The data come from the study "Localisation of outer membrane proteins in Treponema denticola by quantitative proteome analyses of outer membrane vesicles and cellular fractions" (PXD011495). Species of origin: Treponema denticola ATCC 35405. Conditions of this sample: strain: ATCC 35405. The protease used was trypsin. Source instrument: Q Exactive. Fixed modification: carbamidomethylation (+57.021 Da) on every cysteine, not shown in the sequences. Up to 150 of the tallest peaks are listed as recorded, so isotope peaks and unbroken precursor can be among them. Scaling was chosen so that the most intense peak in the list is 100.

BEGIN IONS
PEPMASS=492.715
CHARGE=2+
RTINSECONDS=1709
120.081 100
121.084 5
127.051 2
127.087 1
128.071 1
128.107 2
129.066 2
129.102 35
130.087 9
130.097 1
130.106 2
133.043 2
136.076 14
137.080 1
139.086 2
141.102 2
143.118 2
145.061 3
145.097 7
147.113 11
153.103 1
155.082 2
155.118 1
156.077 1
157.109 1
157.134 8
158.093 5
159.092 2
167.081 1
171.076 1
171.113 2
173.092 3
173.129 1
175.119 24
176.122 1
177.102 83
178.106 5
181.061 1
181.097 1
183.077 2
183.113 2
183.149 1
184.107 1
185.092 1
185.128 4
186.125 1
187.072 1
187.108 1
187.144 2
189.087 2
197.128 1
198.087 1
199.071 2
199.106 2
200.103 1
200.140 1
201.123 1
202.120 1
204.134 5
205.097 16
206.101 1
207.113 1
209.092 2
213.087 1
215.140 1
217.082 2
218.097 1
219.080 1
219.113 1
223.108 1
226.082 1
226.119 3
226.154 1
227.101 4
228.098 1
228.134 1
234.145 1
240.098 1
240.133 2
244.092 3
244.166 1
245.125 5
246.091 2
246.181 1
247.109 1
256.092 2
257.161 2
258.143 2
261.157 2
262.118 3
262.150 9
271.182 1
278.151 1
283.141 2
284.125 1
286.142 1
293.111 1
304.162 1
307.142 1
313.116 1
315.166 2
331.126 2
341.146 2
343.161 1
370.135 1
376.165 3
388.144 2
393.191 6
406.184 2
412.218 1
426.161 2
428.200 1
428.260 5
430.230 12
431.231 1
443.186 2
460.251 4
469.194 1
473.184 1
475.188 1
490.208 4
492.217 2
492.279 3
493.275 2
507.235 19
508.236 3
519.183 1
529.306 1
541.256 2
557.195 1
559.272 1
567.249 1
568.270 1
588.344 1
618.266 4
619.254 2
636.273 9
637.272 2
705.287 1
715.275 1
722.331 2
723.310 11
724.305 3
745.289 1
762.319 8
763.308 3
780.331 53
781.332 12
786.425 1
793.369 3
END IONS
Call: GFGSENMSR
Match probability: 99%
Mods: none
Molecular formula: C39H61N13O15S
Monoisotopic mass: 983.4131 Da
Explained intensity: 63%
Source protein: Hydro-lyase, tartrate/fumarate family, alpha subunit (TDE_1520, Q73MI8)
Observed mass: 983.415 Da
Stretches of unproven order: G1-F2
Annotated peaks:
120.081 → Imm-F
121.084 → Imm-F isotope
127.051 → internal GS-H2O
145.061 → internal GS
157.109 → y1-H2O
158.093 → y1-NH3
175.119 → y1
176.122 → y1 isotope
177.102 → a2
178.106 → a2 isotope
189.087 → internal SE-CO
199.071 → internal SE-H2O
205.097 → b2
206.101 → b2 isotope
217.082 → internal SE
218.097 → internal NM-CO
219.080 → internal MS
226.082 → internal EN-H2O
244.092 → internal EN
245.125 → y2-NH3
246.091 → internal NM
262.118 → b3
262.150 → y2
313.116 → internal SEN-H2O
331.126 → internal SEN
376.165 → y3-NH3
388.144 → internal GSEN
393.191 → y3
490.208 → y4-NH3
507.235 → y4
508.236 → y4 isotope
618.266 → y5-H2O
619.254 → y5-NH3
636.273 → y5
637.272 → y5 isotope
723.310 → y6
762.319 → y7-H2O
763.308 → y7-NH3
780.331 → y7
781.332 → y7 isotope